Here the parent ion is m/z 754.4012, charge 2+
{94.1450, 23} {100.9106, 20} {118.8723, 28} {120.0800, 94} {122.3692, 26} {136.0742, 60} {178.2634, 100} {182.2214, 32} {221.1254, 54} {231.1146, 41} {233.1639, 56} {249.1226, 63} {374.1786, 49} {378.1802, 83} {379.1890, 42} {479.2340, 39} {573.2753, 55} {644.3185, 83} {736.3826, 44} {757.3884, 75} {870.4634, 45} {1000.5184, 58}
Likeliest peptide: FTFLEILAAQHAF (90%)
Precursor mass error: +0.5 ppm | Explained intensity: 51% | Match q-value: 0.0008 | Precursor neutral mass: 1506.788 Da | Termini: one end was not made by the enzyme
Ion assignments:
120.0800 imm. F
221.1254 a2+
231.1146 b2-H2O+
249.1226 b2+
374.1786 y3+
378.1802 b3-H2O+
573.2753 y5+
644.3185 y6+
757.3884 y7+

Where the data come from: The sample: organism: Saccharomyces cerevisiae. Proteins were cut into peptides with trypsin. Fragmentation by HCD.